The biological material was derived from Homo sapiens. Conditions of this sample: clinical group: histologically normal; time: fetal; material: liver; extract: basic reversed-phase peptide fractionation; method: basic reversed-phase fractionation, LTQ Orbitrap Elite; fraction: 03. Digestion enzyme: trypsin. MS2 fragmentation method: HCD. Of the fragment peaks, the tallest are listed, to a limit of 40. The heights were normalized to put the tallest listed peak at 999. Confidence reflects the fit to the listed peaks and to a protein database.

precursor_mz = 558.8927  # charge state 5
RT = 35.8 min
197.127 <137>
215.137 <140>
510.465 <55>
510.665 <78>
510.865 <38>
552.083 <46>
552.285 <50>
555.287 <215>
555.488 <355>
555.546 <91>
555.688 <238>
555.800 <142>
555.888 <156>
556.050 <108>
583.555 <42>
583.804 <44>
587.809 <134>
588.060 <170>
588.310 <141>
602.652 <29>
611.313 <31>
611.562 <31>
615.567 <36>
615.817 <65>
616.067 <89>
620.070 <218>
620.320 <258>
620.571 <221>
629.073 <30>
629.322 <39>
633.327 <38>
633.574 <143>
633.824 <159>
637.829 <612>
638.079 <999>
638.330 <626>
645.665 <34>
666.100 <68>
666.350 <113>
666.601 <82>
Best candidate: ELAEEKREGYERLLKMQNQRGGR
Certainty: 0.60
Observed mass: 2789.427 Da
Marked peaks: {"a2": 215.137, "prec-H2O^5": 555.287, "prec-NH3^5": 555.488, "prec-NH3^5 M+1": 555.688, "prec-NH3^5 M+2": 555.888, "y15+++": 602.652, "y16+++": 645.665}